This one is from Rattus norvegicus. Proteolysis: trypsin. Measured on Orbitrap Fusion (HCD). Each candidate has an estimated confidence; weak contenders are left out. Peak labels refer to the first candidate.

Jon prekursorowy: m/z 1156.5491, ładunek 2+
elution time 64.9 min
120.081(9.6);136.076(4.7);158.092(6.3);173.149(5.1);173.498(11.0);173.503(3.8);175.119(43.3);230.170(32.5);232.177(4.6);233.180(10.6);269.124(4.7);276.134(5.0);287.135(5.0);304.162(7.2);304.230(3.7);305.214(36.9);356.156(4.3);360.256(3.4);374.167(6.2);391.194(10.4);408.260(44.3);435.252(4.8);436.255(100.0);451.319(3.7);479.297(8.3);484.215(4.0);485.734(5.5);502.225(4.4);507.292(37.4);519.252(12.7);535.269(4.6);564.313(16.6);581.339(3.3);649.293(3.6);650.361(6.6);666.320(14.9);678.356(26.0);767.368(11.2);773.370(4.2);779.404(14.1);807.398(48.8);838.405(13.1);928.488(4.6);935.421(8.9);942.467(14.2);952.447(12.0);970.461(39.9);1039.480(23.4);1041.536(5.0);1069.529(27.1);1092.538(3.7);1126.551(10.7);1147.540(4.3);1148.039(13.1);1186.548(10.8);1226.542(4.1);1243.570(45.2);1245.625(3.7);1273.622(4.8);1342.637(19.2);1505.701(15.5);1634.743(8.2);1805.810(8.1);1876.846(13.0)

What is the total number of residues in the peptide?
It has 18 residues.

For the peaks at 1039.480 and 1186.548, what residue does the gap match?
The spacing of 147.068 matches phenylalanine (F), whose residue mass is 147.068.

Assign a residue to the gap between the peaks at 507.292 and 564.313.
The two peaks differ by 57.021; this matches glycine (G), residue mass 57.021.

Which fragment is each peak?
{"y1 +R": 175.12, "y2 +E": 304.16, "y3 +S": 391.19, "y4 +Q": 519.25, "y5 +F": 666.32, "y6 +T": 767.37, "y7 +A": 838.41, "y8 +N": 952.45, "y9 +S": 1039.48, "y10 +F": 1186.55, "y11 +G": 1243.57, "y12 +V": 1342.64, "y13 +Y": 1505.70, "y14 +E": 1634.74, "y16 +GN": 1805.81, "y17 +A": 1876.85, "b1 +[TMTpro]-M": 436.26, "b2 +A": 507.29, "b3 +G": 564.31, "b4 +N": 678.36, "b5 +E": 807.40, "b6 +Y": 970.46, "b7 +V": 1069.53, "b8 +G": 1126.55, "b9 +F": 1273.62, "y1-NH3": 158.09, "y2-NH3": 287.14, "y3-NH3": 374.17, "y4-NH3": 502.23, "y5-NH3": 649.29, "y8-NH3": 935.42, "y11-NH3": 1226.54, "a1": 408.26, "a2": 479.30, "a4": 650.36, "a5": 779.40, "a6": 942.47, "a7": 1041.54, "a9": 1245.63, "prec-H2O++": 1147.54, "prec-NH3++": 1148.04, "internal FQ": 276.13, "F immonium": 120.08, "Y immonium": 136.08, "tag ion": 305.21}

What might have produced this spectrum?
1) [TMTpro]-MAGNEYVGFSNATFQSER - very high, 99%

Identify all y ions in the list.
y1, y2, y3, y4, y5, y6, y7, y8, y9, y10, y11, y12, y13, y14, y16 and y17.